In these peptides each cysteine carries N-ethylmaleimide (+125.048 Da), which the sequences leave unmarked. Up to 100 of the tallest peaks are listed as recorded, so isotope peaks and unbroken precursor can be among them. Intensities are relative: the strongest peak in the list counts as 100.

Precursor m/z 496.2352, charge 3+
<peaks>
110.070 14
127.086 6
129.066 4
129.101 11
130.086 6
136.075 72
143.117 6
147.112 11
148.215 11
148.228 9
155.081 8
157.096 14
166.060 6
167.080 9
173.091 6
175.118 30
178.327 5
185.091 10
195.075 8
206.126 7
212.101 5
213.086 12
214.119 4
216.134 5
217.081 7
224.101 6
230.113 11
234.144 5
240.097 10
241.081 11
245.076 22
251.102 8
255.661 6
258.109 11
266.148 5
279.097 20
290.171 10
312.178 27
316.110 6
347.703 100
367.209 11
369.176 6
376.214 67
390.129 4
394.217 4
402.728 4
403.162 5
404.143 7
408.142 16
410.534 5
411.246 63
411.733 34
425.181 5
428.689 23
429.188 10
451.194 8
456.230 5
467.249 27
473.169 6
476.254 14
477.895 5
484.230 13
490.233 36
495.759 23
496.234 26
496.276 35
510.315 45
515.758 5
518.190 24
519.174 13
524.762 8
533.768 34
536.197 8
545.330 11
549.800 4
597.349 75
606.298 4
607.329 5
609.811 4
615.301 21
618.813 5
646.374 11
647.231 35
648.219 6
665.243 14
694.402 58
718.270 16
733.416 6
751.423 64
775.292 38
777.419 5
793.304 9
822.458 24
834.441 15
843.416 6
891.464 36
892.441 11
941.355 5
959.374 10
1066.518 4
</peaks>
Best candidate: QEYDEAGPSVVHR, secure
Modified residues: none
Monoisotopic mass: 1485.6848 Da
Mass error: -0.7 ppm
Cleavages seen: 11 of 12
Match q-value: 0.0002
Order not shown by the fragments: Q1-E2
Assignments:
imm. H: 110.070
int(GP-CO): 127.086
int(AG): 129.066
imm. Y: 136.075
int(GP): 155.081
int(PS-CO): 157.096
int(PS-H2O): 167.080
y1: 175.118
int(PS): 185.091
y3++: 206.126
int(DE-CO): 217.081
a2: 230.113
b2-H2O: 240.097
b2-NH3: 241.081
int(DE): 245.076
int(YD-CO): 251.102
y4++: 255.661
b2: 258.109
int(YD): 279.097
y5-H2O++: 290.171
y2: 312.178
y6++: 347.703
y7-H2O++: 367.209
y7++: 376.214
int(EYD-H2O): 390.129
y3-NH3: 394.217
y8-H2O++: 402.728
b3-H2O: 403.162
b3-NH3: 404.143
int(EYD): 408.142
y11+++: 410.534
y3: 411.246
y8++: 411.733
y9-H2O++: 467.249
y9++: 476.254
precursor-H2O+++: 490.233
precursor+++: 496.234
y4: 510.315
b4-H2O: 518.190
b4-NH3: 519.174
y10-H2O++: 524.762
y10++: 533.768
b4: 536.197
y5: 597.349
y11-H2O++: 606.298
y11++: 615.301
b5-H2O: 647.231
b5-NH3: 648.219
b5: 665.243
y6: 694.402
b6-H2O: 718.270
y7-H2O: 733.416
y7: 751.423
b7-H2O: 775.292
b7: 793.304
y8: 822.458
b9-H2O: 959.374
y10: 1066.518

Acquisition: The study covers Yarrowia lipolytica and Rhodotorula toruloides. Recorded for this sample: strain: IFO0880; material: cells; method: label-free data-dependent acquisition, Orbitrap Fusion Lumos. The peptides result from digestion with trypsin. The fragmentation method was HCD.